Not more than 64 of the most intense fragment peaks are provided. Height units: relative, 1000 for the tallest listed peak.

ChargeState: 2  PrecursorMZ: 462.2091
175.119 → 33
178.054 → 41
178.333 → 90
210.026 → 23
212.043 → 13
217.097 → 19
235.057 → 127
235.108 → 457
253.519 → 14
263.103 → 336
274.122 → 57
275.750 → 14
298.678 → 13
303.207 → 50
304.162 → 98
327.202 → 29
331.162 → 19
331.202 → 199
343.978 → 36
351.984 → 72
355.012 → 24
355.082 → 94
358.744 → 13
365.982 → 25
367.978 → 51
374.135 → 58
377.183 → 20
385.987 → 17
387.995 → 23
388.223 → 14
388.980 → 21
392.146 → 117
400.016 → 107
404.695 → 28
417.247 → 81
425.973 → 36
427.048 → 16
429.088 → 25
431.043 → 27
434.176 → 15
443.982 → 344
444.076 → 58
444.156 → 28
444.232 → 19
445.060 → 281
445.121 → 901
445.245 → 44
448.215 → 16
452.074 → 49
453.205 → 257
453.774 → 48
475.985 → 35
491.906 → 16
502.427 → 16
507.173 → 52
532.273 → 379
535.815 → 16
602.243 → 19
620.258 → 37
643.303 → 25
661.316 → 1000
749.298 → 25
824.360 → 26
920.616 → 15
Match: DFEDIER (confidence 0.99)
Mods: none
Formula: C39H58N10O16
Error: +0.5 ppm
Matched intensity: 48%
Residues whose order the peaks leave open: none
Explained peaks: 661.316 y5, 235.108 a2, 532.273 y4, 263.103 b2, 453.205 precursor-H2O²⁺, 392.146 b3, 304.162 y2, 417.247 y3, 374.135 b3-H2O, 507.173 b4, 620.258 b5, 175.119 y1, 404.695 y6²⁺, 643.303 y5-H2O, 749.298 b6, 602.243 b5-H2O, 331.162 y5²⁺

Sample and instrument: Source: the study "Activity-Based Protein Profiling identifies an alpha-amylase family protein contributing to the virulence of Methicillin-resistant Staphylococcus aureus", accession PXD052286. The biological source of the sample is Staphylococcus aureus. Sample conditions: strain: USA300 JE2; material: cells; medium: tryptic soy agar with 100 mM MgCl2; time: 24 h growth; extract: streptavidin enrichment of probe-labelled proteins. Peptides were produced with trypsin as the protease. MS/MS on LTQ Orbitrap, fragmentation by CID.